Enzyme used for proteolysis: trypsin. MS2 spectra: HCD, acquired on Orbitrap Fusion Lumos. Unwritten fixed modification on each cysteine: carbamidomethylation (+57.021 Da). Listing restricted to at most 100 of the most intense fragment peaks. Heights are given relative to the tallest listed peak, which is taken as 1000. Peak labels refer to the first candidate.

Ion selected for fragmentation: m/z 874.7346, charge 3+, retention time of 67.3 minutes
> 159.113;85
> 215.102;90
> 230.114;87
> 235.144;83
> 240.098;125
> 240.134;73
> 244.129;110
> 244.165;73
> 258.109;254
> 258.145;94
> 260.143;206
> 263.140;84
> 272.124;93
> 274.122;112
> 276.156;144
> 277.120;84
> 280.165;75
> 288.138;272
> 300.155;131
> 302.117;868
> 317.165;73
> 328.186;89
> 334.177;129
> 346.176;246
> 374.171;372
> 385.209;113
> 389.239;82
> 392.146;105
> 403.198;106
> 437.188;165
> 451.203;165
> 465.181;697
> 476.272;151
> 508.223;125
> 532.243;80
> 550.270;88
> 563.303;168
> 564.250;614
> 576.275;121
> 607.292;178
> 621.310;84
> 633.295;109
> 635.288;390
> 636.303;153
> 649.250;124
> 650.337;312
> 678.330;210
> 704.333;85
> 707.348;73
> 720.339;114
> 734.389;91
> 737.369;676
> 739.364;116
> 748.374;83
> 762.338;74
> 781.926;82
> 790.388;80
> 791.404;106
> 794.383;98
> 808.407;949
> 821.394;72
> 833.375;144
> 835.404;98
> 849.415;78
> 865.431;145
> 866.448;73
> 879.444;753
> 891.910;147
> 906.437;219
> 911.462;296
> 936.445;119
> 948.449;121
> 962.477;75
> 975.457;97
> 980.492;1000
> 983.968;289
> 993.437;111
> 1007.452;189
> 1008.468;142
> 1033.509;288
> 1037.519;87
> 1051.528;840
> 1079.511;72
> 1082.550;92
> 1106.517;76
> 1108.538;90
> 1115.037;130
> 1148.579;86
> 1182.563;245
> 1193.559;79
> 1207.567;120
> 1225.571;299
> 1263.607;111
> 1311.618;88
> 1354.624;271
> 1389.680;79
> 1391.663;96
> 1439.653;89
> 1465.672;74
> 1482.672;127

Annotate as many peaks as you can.
y2 +EK at 276.156 | y3 +L at 389.239 | y4 +S at 476.272 | y5 +S at 563.303 | y6 +S at 650.337 | y7 +S at 737.369 | y8 +A at 808.407 | y20²⁺ at 1079.511 | b2 +(fo)-LC at 302.117 | b3 +Y at 465.181 | b4 +V at 564.250 | b5 +A at 635.288 | b6 +L at 748.374 | y2-H2O at 258.145 | y7-NH3 at 720.339 | y8-H2O at 790.388 | a2 at 274.122 | a3 at 437.188 | a5 at 607.292 | internal ALD at 300.155 | internal YVA at 334.177 | internal DFE at 392.146

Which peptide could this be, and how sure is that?
(fo)-LCYVALDFEQEM(ox)ATVASSSSLEK - highly likely

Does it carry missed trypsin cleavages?
None.

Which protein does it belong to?
POTE ankyrin domain family member F (POTEF, A5A3E0), residues 916 to 938.

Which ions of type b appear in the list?
b2, b3, b4, b5 and b6.

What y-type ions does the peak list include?
y2, y3, y4, y5, y6, y7, y8 and y20.